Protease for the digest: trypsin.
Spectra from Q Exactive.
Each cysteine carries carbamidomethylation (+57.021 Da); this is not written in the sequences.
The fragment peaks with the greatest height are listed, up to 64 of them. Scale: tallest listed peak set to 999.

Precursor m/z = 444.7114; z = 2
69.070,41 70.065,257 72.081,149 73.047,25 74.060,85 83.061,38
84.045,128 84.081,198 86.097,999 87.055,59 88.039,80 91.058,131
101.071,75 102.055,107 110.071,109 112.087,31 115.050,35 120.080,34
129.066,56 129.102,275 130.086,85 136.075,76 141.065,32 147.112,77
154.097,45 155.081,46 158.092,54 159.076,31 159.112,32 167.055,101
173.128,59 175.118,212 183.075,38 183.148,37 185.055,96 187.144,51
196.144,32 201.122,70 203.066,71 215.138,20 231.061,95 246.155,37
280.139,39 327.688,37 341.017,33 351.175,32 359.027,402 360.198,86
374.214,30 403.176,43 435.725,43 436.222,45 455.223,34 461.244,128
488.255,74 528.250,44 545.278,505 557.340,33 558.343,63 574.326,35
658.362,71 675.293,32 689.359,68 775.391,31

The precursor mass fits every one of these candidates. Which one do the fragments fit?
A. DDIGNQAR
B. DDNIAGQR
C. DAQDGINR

(A)
The matched b and y ions number 7 for A, 4 for B and 1 for C.

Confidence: 99%
Peak identities: 175.12: y_1 +R; 246.16: y_2 +A; 374.21: y_3 +Q; 488.26: y_4 +N; 545.28: y_5 +G; 658.36: y_6 +I; 231.06: b_2 +DD; 158.09: y_1-NH3; 528.25: y_5-NH3; 88.04: a_1; 203.07: a_2; 84.05: imm. Q-NH3; 86.10: imm. L/I; 87.06: imm. N; 101.07: imm. Q; 112.09: imm. R-NH3